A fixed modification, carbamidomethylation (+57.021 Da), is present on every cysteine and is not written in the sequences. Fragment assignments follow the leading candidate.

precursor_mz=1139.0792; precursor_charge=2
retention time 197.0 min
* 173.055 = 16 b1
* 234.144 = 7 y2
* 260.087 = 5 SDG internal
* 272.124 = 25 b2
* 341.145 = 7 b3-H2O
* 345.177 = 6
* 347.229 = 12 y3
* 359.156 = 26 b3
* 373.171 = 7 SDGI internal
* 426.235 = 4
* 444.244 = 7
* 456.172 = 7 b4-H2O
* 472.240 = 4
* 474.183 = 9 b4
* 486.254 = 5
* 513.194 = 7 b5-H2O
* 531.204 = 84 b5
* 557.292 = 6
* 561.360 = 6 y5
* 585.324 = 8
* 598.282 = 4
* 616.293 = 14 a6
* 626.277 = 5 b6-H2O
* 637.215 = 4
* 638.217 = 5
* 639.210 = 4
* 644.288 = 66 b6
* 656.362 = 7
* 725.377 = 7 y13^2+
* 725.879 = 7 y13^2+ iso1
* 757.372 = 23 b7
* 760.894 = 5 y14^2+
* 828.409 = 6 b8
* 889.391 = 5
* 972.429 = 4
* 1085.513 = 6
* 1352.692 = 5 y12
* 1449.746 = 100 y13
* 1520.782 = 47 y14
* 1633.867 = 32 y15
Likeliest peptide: (carb)-EVSDGIIAPGYEEEALTILSK, confident
Modifications: carbamylation on the N-terminus | Molecular formula: C100H161N23O37 | Mass error: +0.6 ppm | Matched intensity: 87% | Bonds covered: 12 of 20 | Precursor neutral mass: 2276.144 Da | Residues whose order the peaks leave open: G10-L16, T17-I18, S20-K21

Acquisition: Organism(s): Homo sapiens. Sample details: material: cells; strain: 143B.TK- and its rho0 derivative (mixed); method: SILAC labelling, Q Exactive; silac mix: rho0 cells versus parental 143B.TK- cells. Protease used: trypsin. Fragmentation used: HCD.